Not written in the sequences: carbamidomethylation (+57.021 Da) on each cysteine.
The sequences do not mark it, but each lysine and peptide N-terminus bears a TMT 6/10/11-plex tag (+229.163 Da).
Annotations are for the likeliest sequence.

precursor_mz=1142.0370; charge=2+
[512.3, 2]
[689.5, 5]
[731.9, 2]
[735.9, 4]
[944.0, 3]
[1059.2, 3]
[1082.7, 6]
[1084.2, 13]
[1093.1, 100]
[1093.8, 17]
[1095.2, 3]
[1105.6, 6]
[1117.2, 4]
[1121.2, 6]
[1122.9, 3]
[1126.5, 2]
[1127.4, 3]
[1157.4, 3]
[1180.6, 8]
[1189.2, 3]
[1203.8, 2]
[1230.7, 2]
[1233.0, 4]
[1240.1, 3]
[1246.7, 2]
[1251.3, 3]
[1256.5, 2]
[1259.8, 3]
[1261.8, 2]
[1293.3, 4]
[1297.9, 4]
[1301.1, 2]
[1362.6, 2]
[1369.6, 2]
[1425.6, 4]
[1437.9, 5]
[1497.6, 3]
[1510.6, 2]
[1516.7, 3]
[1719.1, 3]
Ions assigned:
ion	m/z
y4	689.5
y10	1516.7
y9-H2O	1369.6
a8	1157.4
precursor-H3PO4 2+	1093.1
Assignment: APS[+79.9663]SDEECFFDLLSK
ID confidence: 0.25
Other candidates: APSS[+79.9663]DEECFFDLLSK 0.15; APSSDEECFFDLLS[+79.9663]K 0.15
The peaks do not settle the modification site.

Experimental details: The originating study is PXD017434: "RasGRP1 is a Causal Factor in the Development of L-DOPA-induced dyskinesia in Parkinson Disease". Origin (species): Mus musculus. Cleavage enzyme: trypsin. Run on Orbitrap Fusion, fragmented with CID. Expect fragment mass errors of up to 0.5 m/z.